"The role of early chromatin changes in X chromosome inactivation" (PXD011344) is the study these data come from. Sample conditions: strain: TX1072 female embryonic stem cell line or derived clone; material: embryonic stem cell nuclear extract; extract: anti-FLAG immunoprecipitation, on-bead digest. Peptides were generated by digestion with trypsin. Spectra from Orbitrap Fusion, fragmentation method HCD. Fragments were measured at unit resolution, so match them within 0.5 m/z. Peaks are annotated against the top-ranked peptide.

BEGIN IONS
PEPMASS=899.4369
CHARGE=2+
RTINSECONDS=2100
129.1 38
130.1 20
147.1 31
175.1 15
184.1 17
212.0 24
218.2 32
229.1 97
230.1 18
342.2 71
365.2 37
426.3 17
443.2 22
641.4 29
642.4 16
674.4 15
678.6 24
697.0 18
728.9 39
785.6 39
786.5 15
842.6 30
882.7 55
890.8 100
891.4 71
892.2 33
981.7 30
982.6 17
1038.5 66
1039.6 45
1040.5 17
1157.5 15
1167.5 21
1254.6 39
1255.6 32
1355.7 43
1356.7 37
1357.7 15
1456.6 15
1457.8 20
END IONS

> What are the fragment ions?
- y1 +K, 147.1
- y2 +A, 218.2
- y3 +F, 365.2
- y5 +FE, 641.4
- y8 +PKD, 981.7
- y9 +G, 1038.5
- y10 +E, 1167.5
- y11 +S, 1254.6
- y12 +T, 1355.7
- y12++, 678.6
- y13 +T, 1456.6
- y13++, 728.9
- y14++ +L, 785.6
- y15++ +N, 842.6
- b2 +NN, 229.1
- b3 +L, 342.2
- b4 +T, 443.2
- b11, 1157.5
- y1-H2O, 129.1
- b2-NH3, 212.0
- b4-NH3, 426.3
- parent-H2O++, 890.8
- y5 M+1, 642.4
- y8 M+1, 982.6
- y9 M+1, 1039.6
- y11 M+1, 1255.6
- y12 M+1, 1356.7

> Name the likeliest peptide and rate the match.
NNLTTSEGPKDFEFAK
Conf.: very high

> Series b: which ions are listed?
b2, b3, b4 and b11.

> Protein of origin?
Kinesin-like protein KIF14 (Kif14, L0N7N1), residues 949 to 964.

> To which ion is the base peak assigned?
That peak, m/z 890.8, is parent-H2O++: the whole peptide after loss of water.

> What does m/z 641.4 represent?
Assignment for m/z 641.4: y5, i.e. the last 5 residues (FEFAK), charge 1+.